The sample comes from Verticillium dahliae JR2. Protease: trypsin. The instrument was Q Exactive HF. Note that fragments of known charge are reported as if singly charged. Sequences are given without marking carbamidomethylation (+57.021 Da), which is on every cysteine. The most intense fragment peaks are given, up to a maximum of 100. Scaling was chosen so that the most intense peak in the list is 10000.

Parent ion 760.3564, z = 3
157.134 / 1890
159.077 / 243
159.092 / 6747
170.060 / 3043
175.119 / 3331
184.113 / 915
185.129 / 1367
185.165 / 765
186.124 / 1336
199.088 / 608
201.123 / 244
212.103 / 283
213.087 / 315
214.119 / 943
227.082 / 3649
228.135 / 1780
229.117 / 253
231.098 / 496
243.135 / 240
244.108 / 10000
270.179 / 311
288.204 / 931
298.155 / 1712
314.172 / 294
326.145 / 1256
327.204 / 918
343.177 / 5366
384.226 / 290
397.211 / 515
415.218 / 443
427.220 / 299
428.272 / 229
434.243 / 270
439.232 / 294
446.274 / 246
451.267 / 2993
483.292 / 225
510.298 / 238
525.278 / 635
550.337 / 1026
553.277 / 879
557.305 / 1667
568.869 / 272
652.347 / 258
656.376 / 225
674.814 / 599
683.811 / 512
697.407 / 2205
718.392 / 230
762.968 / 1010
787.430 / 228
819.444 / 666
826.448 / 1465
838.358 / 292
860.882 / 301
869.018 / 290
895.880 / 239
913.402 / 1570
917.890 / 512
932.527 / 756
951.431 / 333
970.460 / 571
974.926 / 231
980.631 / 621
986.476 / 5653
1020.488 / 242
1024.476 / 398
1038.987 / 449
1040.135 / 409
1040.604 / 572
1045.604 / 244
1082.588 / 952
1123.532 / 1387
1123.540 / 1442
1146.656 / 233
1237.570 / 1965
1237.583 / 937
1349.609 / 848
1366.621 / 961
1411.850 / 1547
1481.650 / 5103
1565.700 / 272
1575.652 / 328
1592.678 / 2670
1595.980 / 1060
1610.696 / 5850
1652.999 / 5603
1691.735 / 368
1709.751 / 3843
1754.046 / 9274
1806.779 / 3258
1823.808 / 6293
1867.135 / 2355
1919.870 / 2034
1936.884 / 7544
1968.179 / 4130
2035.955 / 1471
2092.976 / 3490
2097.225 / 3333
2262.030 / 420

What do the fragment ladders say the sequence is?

Precursor: m/z 760.3564; charge: 3+; neutral mass: 2278.047 Da.

Here is the y series, read from the C-terminus and starting from water plus a proton (19.018):
y1 175.119: +156.101 = R
y2 288.204: +113.085 = L/I
y3 451.267: +163.063 = Y
y4 550.337: +99.070 = V
y5 697.407: +147.070 = F
y6 826.448: +129.041 = E
y7 986.476: +160.028 = C(+57.02)
y8 1123.532: +137.056 = H
y9 1237.583: +114.051 = N
y10 1366.621: +129.038 = E
y11 1481.650: +115.029 = D
y12 1610.696: +129.046 = E
y13 1709.751: +99.055 = V
y14 1823.808: +114.057 = N
y15 1936.884: +113.076 = L/I
y16 2035.955: +99.071 = V
y17 2092.976: +57.021 = G
From: last y ion; to: whole peptide (MH+); difference: 186.08 = W

Stepping through the b ions from the N-terminus, beginning from a proton (1.007):
b2 244.108: +243.101 = a gap that may be D + Q, or E + N, or G + W (this step gives no order)
b3 343.177: +99.069 = V

The matched sequence, WGVINVEDENHCEFVYLR, has a theoretical mass of 2278.048 Da. The ladders do not distinguish L from I.

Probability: 99%
Annotation: 159.092 imm(W), 175.119 y1, 186.124 int NV-28, 201.123 int VE-28, 214.119 int NV, 228.135 int IN, 229.117 int VE, 244.108 b2, 270.179 int GVI, 288.204 y2, 327.204 int VIN, 343.177 b3, 384.226 int GVIN, 434.243 y3-17, 451.267 y3, 550.337 y4, 553.277 b5-17, 652.347 b6-17, 674.814 y10-18^2, 683.811 y10^2, 697.407 y5, 826.448 y6, 986.476 y7, 1024.476 b9-18, 1123.532 y8, 1237.583 y9, 1366.621 y10, 1481.650 y11, 1592.678 y12-18, 1610.696 y12, 1691.735 y13-18, 1709.751 y13, 1806.779 y14-17, 1823.808 y14, 1919.870 y15-17, 1936.884 y15, 2035.955 y16, 2092.976 y17